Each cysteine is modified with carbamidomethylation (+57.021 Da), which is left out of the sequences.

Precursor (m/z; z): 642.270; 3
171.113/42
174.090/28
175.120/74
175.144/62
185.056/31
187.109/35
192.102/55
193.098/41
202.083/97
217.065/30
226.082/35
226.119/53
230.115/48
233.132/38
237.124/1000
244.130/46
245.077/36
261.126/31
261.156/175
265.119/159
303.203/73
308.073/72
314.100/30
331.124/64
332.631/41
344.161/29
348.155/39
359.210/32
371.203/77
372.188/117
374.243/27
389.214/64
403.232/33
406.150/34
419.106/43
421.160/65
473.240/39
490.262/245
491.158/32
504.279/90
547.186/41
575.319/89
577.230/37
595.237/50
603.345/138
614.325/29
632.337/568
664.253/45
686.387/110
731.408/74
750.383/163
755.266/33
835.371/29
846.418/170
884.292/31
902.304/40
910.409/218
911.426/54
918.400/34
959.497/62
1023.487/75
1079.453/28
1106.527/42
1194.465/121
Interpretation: TYSNECM[+15.9949]LCM[+15.9949]LTQNK
Match confidence: 99%
PTMs: oxidation on M7 and oxidation on M10
Explained intensity: 63%
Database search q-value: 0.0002
Precursor neutral mass: 1923.788 Da
Order not shown by the fragments: T1-Y2, S3-E5, N14-K15
Matched peaks: {"SN internal": 202.083, "TQ internal": 230.115, "M[+15.9949]L-28 internal": 233.132, "a2": 237.124, "y2-17": 244.130, "M[+15.9949]L internal": 261.126, "y2": 261.156, "b2": 265.119, "CM[+15.9949] internal": 308.073, "SNE internal": 331.124, "y3-18": 371.203, "y3-17": 372.188, "y3": 389.214, "CM[+15.9949]L internal": 421.160, "y4-17": 473.240, "y4": 490.262, "SNEC internal": 491.158, "b5-18": 577.230, "b5": 595.237, "y5": 603.345, "y6-64": 686.387, "y6": 750.383, "b6": 755.266, "y7-64": 846.418, "b7-18": 884.292, "b7": 902.304, "y7": 910.409, "y8-64": 959.497, "y8": 1023.487, "y9-64": 1106.527}
Further peaks fit a co-eluting peptide: MKVTMEDEDDVGATVER, 3+, precursor 642.29. Ions: y1 175.120, b3 359.210, y3 403.232, y4 504.279, y6 632.337, y7 731.408, b7 835.371, b10 1194.465

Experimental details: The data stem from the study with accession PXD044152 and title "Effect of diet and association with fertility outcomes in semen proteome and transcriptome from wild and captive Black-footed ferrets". In terms of species, the sample is from Mustela nigripes. Recorded for this sample: material: semen (pooled by diet group); method: C18 nanoLC 60 min, Orbitrap Exploris 480, data-dependent acquisition. Enzymatic digestion was performed using trypsin.